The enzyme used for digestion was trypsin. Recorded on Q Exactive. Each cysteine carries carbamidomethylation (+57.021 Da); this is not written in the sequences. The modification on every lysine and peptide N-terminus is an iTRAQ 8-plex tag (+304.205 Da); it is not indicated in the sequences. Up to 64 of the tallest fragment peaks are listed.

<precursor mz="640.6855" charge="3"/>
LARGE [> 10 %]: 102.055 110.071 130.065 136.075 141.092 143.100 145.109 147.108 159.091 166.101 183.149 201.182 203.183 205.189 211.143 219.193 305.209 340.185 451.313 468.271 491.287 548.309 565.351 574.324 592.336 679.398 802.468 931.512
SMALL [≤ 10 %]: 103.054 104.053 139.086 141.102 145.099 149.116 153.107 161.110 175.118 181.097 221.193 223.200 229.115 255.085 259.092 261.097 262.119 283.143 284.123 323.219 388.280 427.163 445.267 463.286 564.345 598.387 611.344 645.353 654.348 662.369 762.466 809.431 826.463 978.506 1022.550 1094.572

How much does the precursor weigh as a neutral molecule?
By the relation M = (m/z − 1.00728) × 3, M is 1919.035 Da.

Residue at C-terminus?
Lysine (K)

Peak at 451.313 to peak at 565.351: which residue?
The gap comes to 114.038. The residue that fits is asparagine (N), residue mass 114.043.

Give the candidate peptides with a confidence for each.
WTPIEYFNNK
Posterior probability: 0.99

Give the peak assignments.
102.055 [E immonium], 136.075 [Y immonium], 159.091 [W immonium], 183.149 [PI-CO internal], 211.143 [PI internal], 262.119 [FN internal], 305.209 [whole tag], 340.185 [PIE internal], 451.313 [y1], 491.287 [b1], 565.351 [y2], 574.324 [b2-H2O], 592.336 [b2], 662.369 [y3-NH3], 679.398 [y3], 802.468 [b4], 809.431 [y4-NH3], 826.463 [y4], 931.512 [b5], 1094.572 [b6]

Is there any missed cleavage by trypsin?
Zero missed sites.

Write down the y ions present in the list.
y1, y2, y3 and y4.

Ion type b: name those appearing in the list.
b1, b2, b4, b5 and b6.